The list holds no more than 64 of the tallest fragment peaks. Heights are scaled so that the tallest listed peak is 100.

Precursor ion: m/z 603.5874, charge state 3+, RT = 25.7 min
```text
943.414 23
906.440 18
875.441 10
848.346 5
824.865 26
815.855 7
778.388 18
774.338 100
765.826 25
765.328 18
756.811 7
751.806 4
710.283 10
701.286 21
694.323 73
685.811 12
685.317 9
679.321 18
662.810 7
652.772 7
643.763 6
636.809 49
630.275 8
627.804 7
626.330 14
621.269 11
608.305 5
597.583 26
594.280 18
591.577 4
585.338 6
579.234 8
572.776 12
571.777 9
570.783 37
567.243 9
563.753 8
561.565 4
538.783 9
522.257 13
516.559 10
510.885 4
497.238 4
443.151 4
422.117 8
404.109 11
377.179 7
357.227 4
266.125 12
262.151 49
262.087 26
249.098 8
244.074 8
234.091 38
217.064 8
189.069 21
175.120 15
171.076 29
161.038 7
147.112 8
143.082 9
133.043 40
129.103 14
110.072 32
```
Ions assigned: 110.072 [immonium H] | 129.103 [y1-H2O] | 133.043 [a1] | 147.112 [y1] | 234.091 [a2] | 244.074 [b2-H2O] | 262.087 [b2] | 266.125 [HQ internal] | 404.109 [b3-H2O] | 422.117 [b3] | 443.151 [b8-H2O^2] | 516.559 [y13^3] | 522.257 [y8^2] | 572.776 [y9^2] | 597.583 [precursor-H2O^3] | 608.305 [y10^2] | 627.804 [y11-H2O^2] | 636.809 [y11^2] | 679.321 [y5] | 685.317 [y12-H2O^2] | 685.811 [y12-NH3^2] | 694.323 [y12^2] | 765.328 [y13-H2O^2] | 765.826 [y13-NH3^2] | 774.338 [y13^2] | 778.388 [y6] | 815.855 [y14-H2O^2] | 824.865 [y14^2] | 906.440 [y7]
Putative peptide: C(+57.02)TC(+57.02)N(+0.98)GATHQVTC(+57.02)RDK (99%)
PTMs: carbamidomethylation on C1, carbamidomethylation on C3, deamidation on N4 and carbamidomethylation on C12
Elemental formula: C68H113N25O27S3
Theoretical neutral mass: 1807.7400 Da
Error: +0.2 ppm
Explained intensity: 61%
Bonds covered: 11 of 14
Measured neutral mass: 1807.740 Da

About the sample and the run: The biological source of the sample is Homo sapiens. Recorded for this sample: material: colorectal tissue, microdissected cells (FFPE); clinical group: normal mucosa. The proteins were cleaved with trypsin. Ion dissociation was performed by HCD.